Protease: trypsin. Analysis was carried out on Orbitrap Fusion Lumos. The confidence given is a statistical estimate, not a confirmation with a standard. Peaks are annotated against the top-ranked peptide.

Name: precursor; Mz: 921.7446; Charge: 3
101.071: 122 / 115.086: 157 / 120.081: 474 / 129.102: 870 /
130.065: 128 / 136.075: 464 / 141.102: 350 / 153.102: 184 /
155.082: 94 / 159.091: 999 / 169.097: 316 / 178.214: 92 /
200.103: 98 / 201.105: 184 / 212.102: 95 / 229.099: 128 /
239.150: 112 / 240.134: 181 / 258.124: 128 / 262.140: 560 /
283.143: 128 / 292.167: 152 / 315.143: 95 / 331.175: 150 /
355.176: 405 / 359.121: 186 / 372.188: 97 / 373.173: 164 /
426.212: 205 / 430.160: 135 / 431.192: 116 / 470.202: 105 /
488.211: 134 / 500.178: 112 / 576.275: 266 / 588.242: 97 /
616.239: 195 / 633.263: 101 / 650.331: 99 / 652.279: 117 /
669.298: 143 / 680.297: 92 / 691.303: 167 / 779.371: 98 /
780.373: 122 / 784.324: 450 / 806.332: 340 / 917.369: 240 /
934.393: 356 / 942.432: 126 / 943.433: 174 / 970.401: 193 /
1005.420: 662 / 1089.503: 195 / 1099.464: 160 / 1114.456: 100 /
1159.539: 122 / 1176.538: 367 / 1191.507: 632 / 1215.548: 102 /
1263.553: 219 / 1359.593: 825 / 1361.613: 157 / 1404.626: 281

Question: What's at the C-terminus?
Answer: Aspartate (D).

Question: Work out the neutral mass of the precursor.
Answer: Result 2762.212 Da; calc: (m/z − 1.00728) × 3.

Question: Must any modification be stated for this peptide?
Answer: None.

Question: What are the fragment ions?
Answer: 262.140 is y2, 576.275 is y4, 691.303 is y5, 806.332 is y6, 934.393 is y7, 1005.420 is y8, 1191.507 is y9, 1359.593 is y11, 680.297 is y11^2+, 292.167 is b2, 650.331 is b6, 779.371 is b7, 942.432 is b8, 1089.503 is b9, 1176.538 is b10, 1404.626 is b12, 372.188 is y3-H2O, 373.173 is y3-NH3, 917.369 is y7-NH3, 331.175 is b3-H2O, 141.102 is internal-PA-CO, 155.082 is internal-GP, 169.097 is internal-PA, 200.103 is internal-AQ, 201.105 is internal-PM-CO, 212.102 is internal-GPG, 229.099 is internal-PM, 258.124 is internal-AW, 315.143 is internal-WQ, 355.176 is internal-PAW, 359.121 is internal-QDD, 426.212 is internal-PAWA, 431.192 is internal-PGFE, 669.298 is internal-PAWAQD, 101.071 is imm Q, 120.081 is imm F, 136.075 is imm Y, 159.091 is imm W

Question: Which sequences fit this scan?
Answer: YKGPGFEYFSPMPAWAQDDWQKD
Estimated confidence: 0.99

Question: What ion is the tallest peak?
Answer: m/z 159.091 represents imm W, namely the immonium ion of tryptophan.

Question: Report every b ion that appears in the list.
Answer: b2, b6, b7, b8, b9, b10 and b12.

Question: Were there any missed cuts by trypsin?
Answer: The missed-cleavage count is 2, with no cut after K2 and K22.

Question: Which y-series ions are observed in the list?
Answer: y2, y4, y5, y6, y7, y8, y9 and y11.